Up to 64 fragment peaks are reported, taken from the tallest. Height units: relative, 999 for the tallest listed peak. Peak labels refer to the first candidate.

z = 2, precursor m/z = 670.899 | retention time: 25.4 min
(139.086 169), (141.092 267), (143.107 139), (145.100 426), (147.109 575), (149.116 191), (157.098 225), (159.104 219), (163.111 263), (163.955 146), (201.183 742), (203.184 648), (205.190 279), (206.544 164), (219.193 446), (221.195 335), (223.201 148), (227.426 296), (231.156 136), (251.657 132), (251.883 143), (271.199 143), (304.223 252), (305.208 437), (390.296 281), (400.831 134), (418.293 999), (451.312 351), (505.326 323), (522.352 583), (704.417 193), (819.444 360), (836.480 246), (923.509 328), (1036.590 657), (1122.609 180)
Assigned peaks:
mz,ion
451.31,y1
522.35,y2
836.48,y5
923.51,y6
418.29,b1
505.33,b2
704.42,b4
819.44,b5
390.30,a1
305.21,cleaved tag
Leading candidate: (+304.21)-ISAQDAK(+304.21)
Match confidence: fairly confident
Next best: none in contention
Elemental formula: C44[13C]14H101N15[15N]2O18
Backbone bonds with an ion: 5 of 6
Stretches of unproven order: A3-Q4

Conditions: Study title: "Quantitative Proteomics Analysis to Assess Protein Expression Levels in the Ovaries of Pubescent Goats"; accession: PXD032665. The sample was sourced from Capra hircus. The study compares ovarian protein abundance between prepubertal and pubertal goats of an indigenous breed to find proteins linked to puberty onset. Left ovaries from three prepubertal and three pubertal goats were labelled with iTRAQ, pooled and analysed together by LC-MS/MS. Recorded for this sample: strain: Anhui white goat; material: ovary; itraq mix: prepubertal and pubertal ovaries. Digested with trypsin. Spectra were acquired on Q Exactive HF.